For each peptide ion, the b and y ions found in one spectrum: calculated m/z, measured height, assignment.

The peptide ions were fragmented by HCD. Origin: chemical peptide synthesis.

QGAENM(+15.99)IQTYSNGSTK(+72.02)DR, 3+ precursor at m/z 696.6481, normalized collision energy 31
(175.119, 67) <y1>|(186.087, 11) <b2>|(257.124, 7) <b3>|(290.146, 9) <y2>|(296.158, 7) <y4 2+>
(386.167, 5) <b4>|(490.262, 22) <y3>|(550.254, 7) <y9 2+>|(647.245, 13) <b6>|(678.342, 100) <y5>
(735.363, 24) <y6>|(760.329, 14) <b7>|(849.406, 26) <y7>|(888.388, 9) <b8>|(936.438, 76) <y8>
(989.436, 3) <b9>|(1099.501, 16) <y9>|(1200.549, 19) <y10>

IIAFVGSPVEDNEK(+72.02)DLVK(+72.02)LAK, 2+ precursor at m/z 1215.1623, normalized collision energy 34
(147.113, 41) <y1>|(218.150, 39) <y2>|(227.175, 100) <b2>|(298.213, 96) <b3>|(331.234, 18) <y3>
(445.281, 18) <b4>|(531.350, 46) <y4>

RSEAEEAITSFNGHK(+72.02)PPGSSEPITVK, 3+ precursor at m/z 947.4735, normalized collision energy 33
(147.113, 10) <y1>|(246.181, 6) <y2>|(347.229, 10) <y3>|(373.183, 1) <b3>|(387.175, 1) <b7 2+>
(443.717, 2) <b8 2+>|(444.220, 2) <b4>|(494.241, 2) <b9 2+>|(507.777, 3) <y10 2+>|(556.303, 20) <y11 2+>
(557.366, 21) <y5>|(573.263, 3) <b5>|(656.361, 2) <y12 2+>|(696.823, 5) <b13 2+>|(702.305, 6) <b6>
(765.353, 27) <b14 2+>|(773.342, 9) <b7>|(773.440, 2) <y7>|(860.472, 2) <y8>|(865.411, 35) <b15 2+>
(886.427, 15) <b8>|(913.937, 3) <b16 2+>|(917.494, 7) <y9>|(987.474, 8) <b9>|(990.974, 2) <b18 2+>
(1014.547, 16) <y10>|(1034.490, 1) <b19 2+>|(1074.506, 4) <b10>|(1078.006, 1) <b20 2+>|(1111.599, 100) <y11>
(1142.527, 14) <b21 2+>|(1191.054, 1) <b22 2+>|(1221.575, 8) <b11>|(1247.596, 2) <b23 2+>|(1311.715, 8) <y12>
(1335.618, 10) <b12>|(1392.639, 27) <b13>|(1529.698, 16) <b14>|(1729.814, 18) <b15>

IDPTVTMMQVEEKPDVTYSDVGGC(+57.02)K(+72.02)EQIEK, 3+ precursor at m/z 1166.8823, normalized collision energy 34
(229.118, 69) <b2>|(517.298, 61) <y4>|(846.457, 56) <y6>|(1120.530, 100) <y9>

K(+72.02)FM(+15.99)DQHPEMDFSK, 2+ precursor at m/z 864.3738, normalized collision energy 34
(147.113, 39) <y1>|(234.145, 36) <y2>|(348.192, 27) <b2>|(381.213, 30) <y3>|(496.240, 12) <y4>
(627.281, 24) <y5>|(738.313, 10) <b5>|(853.376, 100) <y7>|(875.372, 20) <b6>|(972.424, 14) <b7>
(990.435, 20) <y8>|(1101.467, 17) <b8>|(1233.521, 12) <y10>|(1347.534, 8) <b10>|(1380.556, 9) <y11>

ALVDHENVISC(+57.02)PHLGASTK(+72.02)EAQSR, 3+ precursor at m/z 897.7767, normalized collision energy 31
(175.119, 11) <y1>|(185.128, 36) <b2>|(262.151, 4) <y2>|(284.197, 5) <b3>|(390.210, 2) <y3>
(399.224, 3) <b4>|(439.722, 2) <b8 2+>|(446.230, 1) <y7 2+>|(461.247, 14) <y4>|(496.264, 1) <b9 2+>
(525.265, 2) <y9 2+>|(536.283, 19) <b5>|(539.780, 1) <b10 2+>|(590.289, 9) <y5>|(610.318, 1) <y11 2+>
(619.795, 2) <b11 2+>|(665.325, 17) <b6>|(678.847, 13) <y12 2+>|(727.373, 32) <y13 2+>|(736.851, 2) <b13 2+>
(779.368, 14) <b7>|(790.405, 3) <y6>|(821.904, 13) <b15 2+>|(850.905, 11) <y15 2+>|(878.437, 23) <b8>
(891.453, 10) <y7>|(978.485, 12) <y8>|(991.521, 16) <b9>|(1014.002, 1) <y18 2+>|(1049.522, 19) <y9>
(1106.544, 100) <y10>|(1219.628, 34) <y11>|(1254.101, 1) <y22 2+>|(1356.687, 9) <y12>|(1453.739, 14) <y13>